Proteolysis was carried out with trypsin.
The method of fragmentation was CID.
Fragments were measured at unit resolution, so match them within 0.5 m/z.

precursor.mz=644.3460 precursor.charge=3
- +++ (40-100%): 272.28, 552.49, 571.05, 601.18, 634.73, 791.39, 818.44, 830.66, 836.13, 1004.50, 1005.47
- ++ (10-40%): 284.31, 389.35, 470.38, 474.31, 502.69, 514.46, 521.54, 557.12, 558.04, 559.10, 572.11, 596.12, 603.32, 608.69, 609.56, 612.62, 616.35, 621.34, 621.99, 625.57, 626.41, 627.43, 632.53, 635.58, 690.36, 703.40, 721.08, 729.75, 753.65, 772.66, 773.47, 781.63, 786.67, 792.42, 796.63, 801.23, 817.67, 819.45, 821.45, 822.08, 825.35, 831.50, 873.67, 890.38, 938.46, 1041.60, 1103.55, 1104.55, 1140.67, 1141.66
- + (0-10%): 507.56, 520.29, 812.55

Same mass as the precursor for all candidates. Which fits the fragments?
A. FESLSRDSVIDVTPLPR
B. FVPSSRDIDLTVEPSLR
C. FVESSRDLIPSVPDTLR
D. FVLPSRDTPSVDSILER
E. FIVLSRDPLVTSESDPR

Answer E: FIVLSRDPLVTSESDPR. How many b and y ions does each candidate match? 4 for A, 5 for B, 5 for C, 5 for D and 19 for E.

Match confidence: 99%
Interpreted peaks:
272.28: y(2)
474.31: y(4)
521.54: b(9)(2+)
571.05: b(10)(2+)
603.32: y(5)
612.62: b(11)-H2O(2+)
621.34: b(11)(2+)
690.36: y(6)
729.75: b(13)(2+) or y(13)(2+)
786.67: y(14)(2+)
791.39: y(7)
792.42: y(7) 13C
821.45: b(15)-H2O(2+)
830.66: b(15)(2+)
836.13: y(15)(2+)
890.38: y(8)
1041.60: b(9)
1140.67: b(10)
1141.66: b(10) 13C